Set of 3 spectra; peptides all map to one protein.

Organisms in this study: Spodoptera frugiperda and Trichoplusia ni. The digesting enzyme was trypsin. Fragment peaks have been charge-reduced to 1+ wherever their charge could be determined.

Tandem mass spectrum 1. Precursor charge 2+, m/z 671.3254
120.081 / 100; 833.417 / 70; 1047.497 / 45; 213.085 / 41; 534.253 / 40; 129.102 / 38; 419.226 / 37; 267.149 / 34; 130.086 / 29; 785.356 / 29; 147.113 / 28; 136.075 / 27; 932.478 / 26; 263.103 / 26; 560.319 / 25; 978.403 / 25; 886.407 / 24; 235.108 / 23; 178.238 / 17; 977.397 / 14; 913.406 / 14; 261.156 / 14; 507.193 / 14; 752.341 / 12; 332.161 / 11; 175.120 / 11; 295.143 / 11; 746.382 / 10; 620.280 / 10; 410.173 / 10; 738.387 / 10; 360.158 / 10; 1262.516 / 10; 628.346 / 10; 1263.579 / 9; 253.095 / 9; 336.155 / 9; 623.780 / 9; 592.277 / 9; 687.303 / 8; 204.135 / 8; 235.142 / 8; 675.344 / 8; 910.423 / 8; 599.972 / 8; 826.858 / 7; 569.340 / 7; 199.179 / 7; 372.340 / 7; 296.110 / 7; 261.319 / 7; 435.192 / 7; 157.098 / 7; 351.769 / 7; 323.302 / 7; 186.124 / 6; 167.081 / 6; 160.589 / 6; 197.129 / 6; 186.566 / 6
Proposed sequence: FFDVSADGSALGR
How sure: very high, 99%
Peak assignments:
120.081 / 100 [imm F]; 833.417 / 70 [y9]; 1047.497 / 45 [y11]; 213.085 / 41 [?]; 534.253 / 40 [?]; 129.102 / 38 [?]; 419.226 / 37 [?]; 267.149 / 34 [a2]; 130.086 / 29 [?]; 785.356 / 29 [?]; 147.113 / 28 [?]; 136.075 / 27 [?]; 932.478 / 26 [y10]; 263.103 / 26 [?]; 560.319 / 25 [y6]; 978.403 / 25 [?]; 886.407 / 24 [?]; 235.108 / 23 [?]; 178.238 / 17 [?]; 977.397 / 14 [?]; 913.406 / 14 [?]; 261.156 / 14 [?]; 507.193 / 14 [?]; 752.341 / 12 [?]; 332.161 / 11 [?]; 175.120 / 11 [y1]; 295.143 / 11 [b2]; 746.382 / 10 [y8]; 620.280 / 10 [?]; 410.173 / 10 [b3]; 738.387 / 10 [?]; 360.158 / 10 [?]; 1262.516 / 10 [?]; 628.346 / 10 [?]; 1263.579 / 9 [?]; 253.095 / 9 [?]; 336.155 / 9 [?]; 623.780 / 9 [?]; 592.277 / 9 [?]; 687.303 / 8 [?]; 204.135 / 8 [?]; 235.142 / 8 [?]; 675.344 / 8 [y7]; 910.423 / 8 [?]; 599.972 / 8 [?]; 826.858 / 7 [?]; 569.340 / 7 [?]; 199.179 / 7 [?]; 372.340 / 7 [?]; 296.110 / 7 [?]; 261.319 / 7 [?]; 435.192 / 7 [?]; 157.098 / 7 [?]; 351.769 / 7 [?]; 323.302 / 7 [?]; 186.124 / 6 [?]; 167.081 / 6 [?]; 160.589 / 6 [?]; 197.129 / 6 [?]; 186.566 / 6 [?]

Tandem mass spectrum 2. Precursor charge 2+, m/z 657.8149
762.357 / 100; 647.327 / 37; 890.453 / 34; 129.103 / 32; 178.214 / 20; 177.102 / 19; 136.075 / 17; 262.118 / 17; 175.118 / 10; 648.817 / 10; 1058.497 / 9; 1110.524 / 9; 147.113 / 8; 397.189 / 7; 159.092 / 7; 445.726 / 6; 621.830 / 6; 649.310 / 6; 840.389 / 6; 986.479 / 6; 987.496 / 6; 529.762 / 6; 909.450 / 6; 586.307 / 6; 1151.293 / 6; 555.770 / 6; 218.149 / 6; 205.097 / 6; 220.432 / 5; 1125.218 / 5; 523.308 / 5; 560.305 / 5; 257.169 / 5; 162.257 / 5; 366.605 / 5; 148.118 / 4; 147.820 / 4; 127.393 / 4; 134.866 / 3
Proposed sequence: GFGYKN(deam)STFHR
How sure: very high, 99%
Peak assignments:
762.357 / 100 [y6]; 647.327 / 37 [y5]; 890.453 / 34 [y7]; 129.103 / 32 [?]; 178.214 / 20 [?]; 177.102 / 19 [a2]; 136.075 / 17 [imm Y]; 262.118 / 17 [b3]; 175.118 / 10 [y1]; 648.817 / 10 [prec-H2O^2+]; 1058.497 / 9 [?]; 1110.524 / 9 [y9]; 147.113 / 8 [?]; 397.189 / 7 [?]; 159.092 / 7 [?]; 445.726 / 6 [y7^2+]; 621.830 / 6 [?]; 649.310 / 6 [prec-NH3^2+]; 840.389 / 6 [?]; 986.479 / 6 [?]; 987.496 / 6 [?]; 529.762 / 6 [?]; 909.450 / 6 [?]; 586.307 / 6 [?]; 1151.293 / 6 [?]; 555.770 / 6 [y9^2+]; 218.149 / 6 [?]; 205.097 / 6 [b2]; 220.432 / 5 [?]; 1125.218 / 5 [?]; 523.308 / 5 [?]; 560.305 / 5 [y4]; 257.169 / 5 [?]; 162.257 / 5 [?]; 366.605 / 5 [?]; 148.118 / 4 [?]; 147.820 / 4 [?]; 127.393 / 4 [?]; 134.866 / 3 [?]

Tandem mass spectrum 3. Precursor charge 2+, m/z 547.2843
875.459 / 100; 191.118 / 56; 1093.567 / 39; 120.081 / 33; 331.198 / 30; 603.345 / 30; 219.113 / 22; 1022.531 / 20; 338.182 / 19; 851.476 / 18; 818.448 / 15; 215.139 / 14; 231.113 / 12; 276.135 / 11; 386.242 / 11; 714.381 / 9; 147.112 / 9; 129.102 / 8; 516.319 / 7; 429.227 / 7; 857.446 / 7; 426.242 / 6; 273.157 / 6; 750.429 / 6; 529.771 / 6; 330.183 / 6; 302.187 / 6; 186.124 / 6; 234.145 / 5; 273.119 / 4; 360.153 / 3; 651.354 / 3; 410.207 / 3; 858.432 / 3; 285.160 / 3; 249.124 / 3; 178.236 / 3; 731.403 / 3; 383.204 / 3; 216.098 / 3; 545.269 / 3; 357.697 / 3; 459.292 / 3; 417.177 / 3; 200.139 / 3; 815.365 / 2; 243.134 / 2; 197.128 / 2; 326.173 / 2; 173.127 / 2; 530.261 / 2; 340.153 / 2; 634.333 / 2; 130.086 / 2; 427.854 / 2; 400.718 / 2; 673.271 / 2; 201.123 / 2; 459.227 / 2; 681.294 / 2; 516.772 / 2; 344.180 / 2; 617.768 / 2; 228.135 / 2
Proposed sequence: AFGSQSGKPSK
How sure: very high, 99%
Peak assignments:
875.459 / 100 [y9]; 191.118 / 56 [a2]; 1093.567 / 39 [prec]; 120.081 / 33 [imm F]; 331.198 / 30 [y3]; 603.345 / 30 [y6]; 219.113 / 22 [b2]; 1022.531 / 20 [y10]; 338.182 / 19 [?]; 851.476 / 18 [?]; 818.448 / 15 [y8]; 215.139 / 14 [?]; 231.113 / 12 [?]; 276.135 / 11 [b3]; 386.242 / 11 [?]; 714.381 / 9 [y7-NH3]; 147.112 / 9 [y1]; 129.102 / 8 [y1-H2O]; 516.319 / 7 [y5]; 429.227 / 7 [y9-H2O^2+]; 857.446 / 7 [y9-H2O]; 426.242 / 6 [?]; 273.157 / 6 [int SGK]; 750.429 / 6 [?]; 529.771 / 6 [?]; 330.183 / 6 [?]; 302.187 / 6 [?]; 186.124 / 6 [int GK]; 234.145 / 5 [y2]; 273.119 / 4 [int GSQ]; 360.153 / 3 [int GSQS]; 651.354 / 3 [?]; 410.207 / 3 [?]; 858.432 / 3 [y9-NH3]; 285.160 / 3 [?]; 249.124 / 3 [?]; 178.236 / 3 [?]; 731.403 / 3 [y7]; 383.204 / 3 [?]; 216.098 / 3 [int SQ]; 545.269 / 3 [?]; 357.697 / 3 [y7-NH3^2+]; 459.292 / 3 [y4]; 417.177 / 3 [?]; 200.139 / 3 [?]; 815.365 / 2 [?]; 243.134 / 2 [?]; 197.128 / 2 [?]; 326.173 / 2 [?]; 173.127 / 2 [?]; 530.261 / 2 [?]; 340.153 / 2 [?]; 634.333 / 2 [?]; 130.086 / 2 [y1-NH3]; 427.854 / 2 [?]; 400.718 / 2 [y8-H2O^2+]; 673.271 / 2 [?]; 201.123 / 2 [?]; 459.227 / 2 [?]; 681.294 / 2 [?]; 516.772 / 2 [?]; 344.180 / 2 [?]; 617.768 / 2 [?]; 228.135 / 2 [?]

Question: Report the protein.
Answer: Peptidyl-prolyl cis-trans isomerase (LOC113500627, A0A7E5WAQ5, Trichoplusia ni).

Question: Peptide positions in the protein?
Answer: FFDVSADGSALGR (7-19), GFGYKNSTFHR (45-55), AFGSQSGKPSK (144-154).

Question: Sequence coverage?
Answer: Residues covered: 35; residues in the protein: 165; coverage: 21%.